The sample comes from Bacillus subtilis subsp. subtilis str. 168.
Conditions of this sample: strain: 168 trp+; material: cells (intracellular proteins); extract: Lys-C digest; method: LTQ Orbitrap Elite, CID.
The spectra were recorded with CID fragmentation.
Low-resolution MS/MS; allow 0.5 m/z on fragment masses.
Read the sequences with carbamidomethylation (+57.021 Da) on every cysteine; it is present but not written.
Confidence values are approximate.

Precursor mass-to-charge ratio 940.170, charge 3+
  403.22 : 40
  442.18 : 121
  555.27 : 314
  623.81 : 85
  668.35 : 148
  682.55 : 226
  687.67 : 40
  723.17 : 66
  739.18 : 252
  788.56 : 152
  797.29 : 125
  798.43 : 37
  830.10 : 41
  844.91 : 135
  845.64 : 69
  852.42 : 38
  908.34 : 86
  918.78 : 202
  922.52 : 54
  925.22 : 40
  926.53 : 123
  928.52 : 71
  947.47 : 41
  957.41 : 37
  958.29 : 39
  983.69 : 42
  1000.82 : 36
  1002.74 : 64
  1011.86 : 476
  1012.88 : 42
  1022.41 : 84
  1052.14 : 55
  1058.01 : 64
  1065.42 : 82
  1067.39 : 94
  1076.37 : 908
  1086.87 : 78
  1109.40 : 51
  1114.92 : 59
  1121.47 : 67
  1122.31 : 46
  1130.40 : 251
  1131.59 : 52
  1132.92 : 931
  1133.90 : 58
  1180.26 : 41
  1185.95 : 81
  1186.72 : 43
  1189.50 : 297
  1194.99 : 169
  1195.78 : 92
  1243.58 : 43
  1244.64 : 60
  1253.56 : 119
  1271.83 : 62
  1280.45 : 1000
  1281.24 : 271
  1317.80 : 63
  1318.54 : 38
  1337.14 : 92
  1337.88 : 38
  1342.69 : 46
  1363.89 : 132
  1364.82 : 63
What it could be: {"[Delta:H(2)C(2)]-ASEQLLEEGFIVLPYTSDDVVLARK": "90%"}
Theoretical neutral mass: 2817.4800 Da; Backbone bonds with an ion: 13 of 24; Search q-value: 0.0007; Protein: Thiazole synthase (thiG, O31618); Location: 118-142; Protein's organism: Bacillus subtilis; Precursor neutral mass: 2817.488 Da; Residues the ladder does not order: A1-S2, P14-R24
Fragment assignments:
b4 442.18
b5 555.27
b6 668.35
y12^2+ 682.55
y13^2+ 739.18
y14^2+ 788.56
b7 797.29
b7 M+1 798.43
y15^2+ 844.91
y16^2+ 918.78
b8 926.53
y18^2+ 1011.86
b19^2+ or y19-H2O^2+ 1067.39
y19^2+ 1076.37
b10 1130.40
b10 M+1 1131.59
y20^2+ 1132.92
y21^2+ 1189.50
b11 1243.58
y22^2+ 1253.56
y23^2+ 1317.80
b24^2+ 1337.14
b12 1342.69
y12 1363.89
y12 M+1 1364.82